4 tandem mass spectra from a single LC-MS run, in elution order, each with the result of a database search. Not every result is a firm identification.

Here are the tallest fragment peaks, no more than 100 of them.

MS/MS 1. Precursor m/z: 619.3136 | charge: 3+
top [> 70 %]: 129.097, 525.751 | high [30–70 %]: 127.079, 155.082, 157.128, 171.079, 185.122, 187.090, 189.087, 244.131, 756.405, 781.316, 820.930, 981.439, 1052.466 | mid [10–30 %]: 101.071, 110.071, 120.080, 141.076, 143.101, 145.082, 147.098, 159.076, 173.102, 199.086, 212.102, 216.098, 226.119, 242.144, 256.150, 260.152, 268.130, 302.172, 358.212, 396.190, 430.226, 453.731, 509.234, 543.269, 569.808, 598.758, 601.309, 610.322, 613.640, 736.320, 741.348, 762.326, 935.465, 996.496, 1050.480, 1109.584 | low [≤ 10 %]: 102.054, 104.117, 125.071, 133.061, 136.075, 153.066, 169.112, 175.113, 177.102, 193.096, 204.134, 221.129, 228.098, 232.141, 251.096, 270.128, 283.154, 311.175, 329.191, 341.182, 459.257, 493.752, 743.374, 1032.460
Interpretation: TNETSDRPLVHFTPNK
Conf.: weak, 50%
Alternatives: none
Annotated peaks: 102.05: Imm-E, 110.07: Imm-H, 120.08: Imm-F, 216.10: b(2), 221.13: y(4)-H2O²⁺, 244.13: y(2)-NH3, 341.18: y(3)-NH3, 358.21: y(3), 459.26: y(4), 613.64: parent-NH3³⁺, 741.35: b(13)-NH3²⁺, 743.37: y(6), 756.41: y(13)²⁺, 820.93: y(14)²⁺

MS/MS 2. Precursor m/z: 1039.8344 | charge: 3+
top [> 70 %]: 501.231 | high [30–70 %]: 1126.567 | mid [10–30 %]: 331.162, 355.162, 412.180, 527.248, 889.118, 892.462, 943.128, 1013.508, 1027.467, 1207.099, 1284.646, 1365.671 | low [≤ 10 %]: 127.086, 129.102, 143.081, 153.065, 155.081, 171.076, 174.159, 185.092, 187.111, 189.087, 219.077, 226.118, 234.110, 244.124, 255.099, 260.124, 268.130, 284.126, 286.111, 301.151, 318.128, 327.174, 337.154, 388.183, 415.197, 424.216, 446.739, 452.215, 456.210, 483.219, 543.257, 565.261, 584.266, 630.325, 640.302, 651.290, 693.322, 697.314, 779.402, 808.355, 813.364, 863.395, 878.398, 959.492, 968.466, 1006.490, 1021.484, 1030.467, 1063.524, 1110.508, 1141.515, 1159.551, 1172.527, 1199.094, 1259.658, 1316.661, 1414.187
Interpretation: no confident match

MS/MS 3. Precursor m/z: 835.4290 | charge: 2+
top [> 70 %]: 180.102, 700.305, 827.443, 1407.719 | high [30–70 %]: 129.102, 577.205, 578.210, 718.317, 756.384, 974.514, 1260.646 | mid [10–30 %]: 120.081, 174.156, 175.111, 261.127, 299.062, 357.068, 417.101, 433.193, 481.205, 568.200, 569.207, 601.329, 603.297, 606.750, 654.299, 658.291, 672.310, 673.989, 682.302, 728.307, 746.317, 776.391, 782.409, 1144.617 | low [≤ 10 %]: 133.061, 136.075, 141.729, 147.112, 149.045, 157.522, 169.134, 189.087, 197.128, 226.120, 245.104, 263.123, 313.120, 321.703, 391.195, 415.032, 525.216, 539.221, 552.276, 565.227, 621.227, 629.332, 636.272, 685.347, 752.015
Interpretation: unassigned

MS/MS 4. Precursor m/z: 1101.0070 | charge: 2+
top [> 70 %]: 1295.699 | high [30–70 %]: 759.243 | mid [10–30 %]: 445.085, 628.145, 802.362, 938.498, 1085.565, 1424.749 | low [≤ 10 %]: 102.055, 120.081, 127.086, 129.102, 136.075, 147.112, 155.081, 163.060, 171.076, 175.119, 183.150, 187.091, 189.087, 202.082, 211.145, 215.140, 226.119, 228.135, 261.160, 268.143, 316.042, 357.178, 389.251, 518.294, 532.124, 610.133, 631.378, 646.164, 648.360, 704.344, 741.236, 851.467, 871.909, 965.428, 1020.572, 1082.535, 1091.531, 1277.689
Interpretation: not identified

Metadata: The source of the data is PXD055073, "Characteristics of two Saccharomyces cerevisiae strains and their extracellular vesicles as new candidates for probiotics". Sampled organism(s): Saccharomyces cerevisiae. Conditions of this sample: material: extracellular vesicles. The peptides come from proteins digested with trypsin. Mass spectrometer used: Q Exactive.